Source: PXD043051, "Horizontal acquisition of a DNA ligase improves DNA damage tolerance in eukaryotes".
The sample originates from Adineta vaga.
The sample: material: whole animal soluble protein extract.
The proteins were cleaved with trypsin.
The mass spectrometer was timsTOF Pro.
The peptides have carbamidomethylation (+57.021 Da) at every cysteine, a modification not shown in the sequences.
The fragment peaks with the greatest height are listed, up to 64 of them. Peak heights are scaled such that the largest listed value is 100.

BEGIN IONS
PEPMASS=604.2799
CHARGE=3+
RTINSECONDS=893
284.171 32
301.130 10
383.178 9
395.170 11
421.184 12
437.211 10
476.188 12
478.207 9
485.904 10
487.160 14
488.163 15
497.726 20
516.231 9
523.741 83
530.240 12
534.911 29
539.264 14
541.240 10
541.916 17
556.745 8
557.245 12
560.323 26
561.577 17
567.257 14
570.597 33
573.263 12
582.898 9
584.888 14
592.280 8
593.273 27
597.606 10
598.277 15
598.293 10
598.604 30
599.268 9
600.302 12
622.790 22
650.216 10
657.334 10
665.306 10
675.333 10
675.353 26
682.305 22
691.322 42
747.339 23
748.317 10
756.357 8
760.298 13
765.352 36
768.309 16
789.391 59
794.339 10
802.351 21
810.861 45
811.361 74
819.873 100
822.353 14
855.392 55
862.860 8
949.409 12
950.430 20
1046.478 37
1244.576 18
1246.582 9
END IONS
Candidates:
  TAQEHPTPCNDYLHK [very strong, 99%]
Modifications: only the fixed ones | Precursor error: +4.1 ppm | Intensity explained: 64% | Order not fixed by the main ion series: Q3-E4, P6-T7, Y12-L13, H14-K15
Annotated peaks:
y2: 284.171
b7²⁺: 383.178
internal QEH: 395.170
internal PCND: 487.160
y8²⁺: 523.741
y4: 560.323
b5: 567.257
y14³⁺: 570.597
p-H2O³⁺: 598.277
p-NH3³⁺: 598.604
y10²⁺: 622.790
y5-H2O: 657.334
y5: 675.353
y11-H2O²⁺: 682.305
y11²⁺: 691.322
b7-H2O: 747.339
b7-NH3: 748.317
b7: 765.352
y6: 789.391
y13-H2O²⁺: 810.861
y13-NH3²⁺: 811.361
y13²⁺: 819.873
y14²⁺: 855.392
y7: 949.409
y8: 1046.478
y10: 1244.576